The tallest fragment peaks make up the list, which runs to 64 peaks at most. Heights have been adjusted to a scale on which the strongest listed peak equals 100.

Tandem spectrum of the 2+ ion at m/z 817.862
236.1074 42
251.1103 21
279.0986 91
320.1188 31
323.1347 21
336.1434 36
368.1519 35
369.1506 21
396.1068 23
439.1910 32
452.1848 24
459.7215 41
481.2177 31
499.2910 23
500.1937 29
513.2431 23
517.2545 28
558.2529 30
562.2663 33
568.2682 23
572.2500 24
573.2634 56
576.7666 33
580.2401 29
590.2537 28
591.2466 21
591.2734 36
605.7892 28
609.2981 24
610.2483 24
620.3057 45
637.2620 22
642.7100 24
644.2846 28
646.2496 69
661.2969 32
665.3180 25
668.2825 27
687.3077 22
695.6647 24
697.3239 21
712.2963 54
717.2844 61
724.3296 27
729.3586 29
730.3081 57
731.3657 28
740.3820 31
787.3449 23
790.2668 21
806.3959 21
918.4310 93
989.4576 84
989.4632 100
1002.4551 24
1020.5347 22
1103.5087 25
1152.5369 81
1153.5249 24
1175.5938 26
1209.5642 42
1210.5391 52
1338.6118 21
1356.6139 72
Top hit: VGGGDGFASGLAYGFME, probability 0.90
Modifications: none | Share of listed intensity explained: 36% | Bonds covered: 7 of 16 | Species: Caulobacter vibrioides | Precursor neutral mass: 1633.709 Da | Specificity: one end was not made by the enzyme | Stretches of unproven order: V1-F7, S9-L11, M16-E17
Assignments:
236.1074 42 unknown
251.1103 21 unknown
279.0986 91 y2
320.1188 31 unknown
323.1347 21 unknown
336.1434 36 unknown
368.1519 35 b5-H2O
369.1506 21 unknown
396.1068 23 unknown
439.1910 32 unknown
452.1848 24 unknown
459.7215 41 unknown
481.2177 31 unknown
499.2910 23 unknown
500.1937 29 unknown
513.2431 23 unknown
517.2545 28 unknown
558.2529 30 unknown
562.2663 33 unknown
568.2682 23 unknown
572.2500 24 b7-H2O
573.2634 56 unknown
576.7666 33 unknown
580.2401 29 unknown
590.2537 28 b7
591.2466 21 unknown
591.2734 36 unknown
605.7892 28 unknown
609.2981 24 unknown
610.2483 24 unknown
620.3057 45 unknown
637.2620 22 unknown
642.7100 24 unknown
644.2846 28 unknown
646.2496 69 y5
661.2969 32 b8
665.3180 25 unknown
668.2825 27 unknown
687.3077 22 unknown
695.6647 24 unknown
697.3239 21 unknown
712.2963 54 unknown
717.2844 61 y6
724.3296 27 unknown
729.3586 29 unknown
730.3081 57 b9-H2O
731.3657 28 unknown
740.3820 31 unknown
787.3449 23 b10-H2O
790.2668 21 unknown
806.3959 21 unknown
918.4310 93 b11
989.4576 84 unknown
989.4632 100 b12
1002.4551 24 unknown
1020.5347 22 unknown
1103.5087 25 unknown
1152.5369 81 b13
1153.5249 24 unknown
1175.5938 26 unknown
1209.5642 42 b14
1210.5391 52 unknown
1338.6118 21 b15-H2O
1356.6139 72 b15

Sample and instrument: Sample organism: Caulobacter vibrioides NA1000. Protease for the digest: trypsin. Acquisition was done on timsTOF Pro.